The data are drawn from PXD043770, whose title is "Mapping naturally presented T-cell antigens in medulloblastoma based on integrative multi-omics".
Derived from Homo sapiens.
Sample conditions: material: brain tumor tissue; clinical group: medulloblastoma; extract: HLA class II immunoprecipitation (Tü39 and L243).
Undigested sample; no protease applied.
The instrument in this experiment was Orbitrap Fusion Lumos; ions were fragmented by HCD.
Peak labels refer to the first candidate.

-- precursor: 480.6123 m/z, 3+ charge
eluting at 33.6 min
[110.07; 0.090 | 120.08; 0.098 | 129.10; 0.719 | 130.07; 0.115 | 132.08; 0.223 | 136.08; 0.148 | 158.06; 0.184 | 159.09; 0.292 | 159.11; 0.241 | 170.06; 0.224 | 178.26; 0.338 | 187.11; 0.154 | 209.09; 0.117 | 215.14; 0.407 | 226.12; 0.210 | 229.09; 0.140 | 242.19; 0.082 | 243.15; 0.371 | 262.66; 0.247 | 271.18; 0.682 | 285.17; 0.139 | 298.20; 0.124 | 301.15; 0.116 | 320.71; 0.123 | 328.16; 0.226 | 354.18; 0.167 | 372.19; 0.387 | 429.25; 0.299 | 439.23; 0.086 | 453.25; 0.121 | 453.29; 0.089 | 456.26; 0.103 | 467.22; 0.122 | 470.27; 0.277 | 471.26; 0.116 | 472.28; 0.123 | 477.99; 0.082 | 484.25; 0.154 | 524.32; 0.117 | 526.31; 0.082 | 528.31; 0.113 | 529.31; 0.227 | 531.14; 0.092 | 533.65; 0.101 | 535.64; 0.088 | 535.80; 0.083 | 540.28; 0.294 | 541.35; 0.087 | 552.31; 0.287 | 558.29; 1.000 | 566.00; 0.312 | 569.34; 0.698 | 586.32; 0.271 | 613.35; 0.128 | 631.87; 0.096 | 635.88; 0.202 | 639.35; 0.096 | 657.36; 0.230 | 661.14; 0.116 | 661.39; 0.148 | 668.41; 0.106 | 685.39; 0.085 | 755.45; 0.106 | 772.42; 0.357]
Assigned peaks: 215.14 y2+ +PV, 472.28 y4+ +KE, 586.32 y5+ +N, 685.39 y6+ +V, 772.42 y7+ +S, 242.19 b2+ +LK, 470.27 b4+ +NN, 569.34 b5+ +V, 285.17 b5++, 668.41 b6+ +V, 755.45 b7+ +S, 613.35 b11++, 453.25 b4-NH3+, 552.31 b5-NH3+, 541.35 a5+, 301.15 internal SVN, 328.16 internal NNV, 354.18 internal NKE-H2O, 372.19 internal NKE, 429.25 internal SVNK, 456.26 internal KNNV, 471.26 internal VNKE
Ranked matches:
1. LKNNVVSVNKEPV - 0.99
Modified residues: none; Chemical formula: C63H110N18O20; Share of listed intensity explained: 35%; Cleavages seen: 8 of 12; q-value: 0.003; Source protein: Transforming growth factor-beta-induced protein ig-h3 (TGFBI, Q15582); Protein positions: 601-613; Order not shown by the fragments: L1-K2, K10-E11, P12-V13